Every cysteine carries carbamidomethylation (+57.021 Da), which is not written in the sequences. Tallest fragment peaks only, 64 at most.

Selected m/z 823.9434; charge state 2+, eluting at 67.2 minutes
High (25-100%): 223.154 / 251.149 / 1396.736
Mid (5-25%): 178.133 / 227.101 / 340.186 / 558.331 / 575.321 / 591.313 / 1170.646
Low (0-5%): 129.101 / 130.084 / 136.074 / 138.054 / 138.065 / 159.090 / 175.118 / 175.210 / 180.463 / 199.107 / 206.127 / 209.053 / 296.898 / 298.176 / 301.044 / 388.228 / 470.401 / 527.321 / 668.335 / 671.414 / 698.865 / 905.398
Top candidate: HIPEIEQELGIVGGR
ID confidence: 90%
Monoisotopic mass: 1645.8788 Da; Matched intensity: 73%; Backbone bonds with an ion: 6 of 14; Observed mass: 1645.872 Da
Peak identities: 175.12: y1 | 199.11: PE-CO internal | 223.15: a2 | 227.10: PE internal | 251.15: b2 | 340.19: IPE internal | 388.23: y4 | 558.33: y6 | 671.41: y7 | 698.87: y13²⁺ | 1170.65: y11 | 1396.74: y13

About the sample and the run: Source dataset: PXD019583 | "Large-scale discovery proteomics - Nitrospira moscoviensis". Taxon: Nitrospira moscoviensis. The digestion used trypsin. Instrument | Q Exactive.